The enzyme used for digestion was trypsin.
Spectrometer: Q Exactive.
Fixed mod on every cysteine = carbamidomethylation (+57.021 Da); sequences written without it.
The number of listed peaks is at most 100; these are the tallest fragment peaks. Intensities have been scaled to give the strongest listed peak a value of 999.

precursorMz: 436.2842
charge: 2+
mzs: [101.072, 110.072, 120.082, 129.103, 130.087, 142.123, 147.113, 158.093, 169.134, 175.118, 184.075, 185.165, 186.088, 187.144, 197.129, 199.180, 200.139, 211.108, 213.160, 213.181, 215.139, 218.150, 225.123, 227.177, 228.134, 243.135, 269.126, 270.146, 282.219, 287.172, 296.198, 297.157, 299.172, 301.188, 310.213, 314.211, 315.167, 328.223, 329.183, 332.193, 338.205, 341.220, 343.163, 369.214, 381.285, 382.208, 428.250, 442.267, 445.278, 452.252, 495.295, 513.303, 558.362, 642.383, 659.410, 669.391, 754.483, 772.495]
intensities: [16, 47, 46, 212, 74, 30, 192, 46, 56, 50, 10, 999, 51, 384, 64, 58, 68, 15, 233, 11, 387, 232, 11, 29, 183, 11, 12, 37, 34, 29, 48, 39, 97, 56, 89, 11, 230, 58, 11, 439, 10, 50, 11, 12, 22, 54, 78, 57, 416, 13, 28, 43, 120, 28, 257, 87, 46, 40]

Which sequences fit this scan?
1. VLTIINAK, 99%

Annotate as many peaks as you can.
129.103 -> y1-H2O, 130.087 -> y1-NH3, 147.113 -> y1, 158.093 -> NA-CO internal, 185.165 -> a2, 186.088 -> NA internal, 187.144 -> LT-CO internal, 197.129 -> LT-H2O internal, 199.180 -> II-CO internal, 200.139 -> y2-H2O, 213.160 -> b2, 215.139 -> LT internal, 218.150 -> y2, 227.177 -> II internal, 228.134 -> IN internal, 296.198 -> b3-H2O, 299.172 -> INA internal, 310.213 -> LTI-H2O internal, 314.211 -> b3, 315.167 -> y3-NH3, 328.223 -> LTI internal, 332.193 -> y3, 341.220 -> IIN internal, 428.250 -> y4-NH3, 442.267 -> TIIN internal, 445.278 -> y4, 558.362 -> y5, 642.383 -> y6-NH3, 659.410 -> y6, 754.483 -> y7-H2O, 772.495 -> y7

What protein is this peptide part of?
60S ribosomal protein L35 (NCU10498, A7UW39), residues 58 to 65.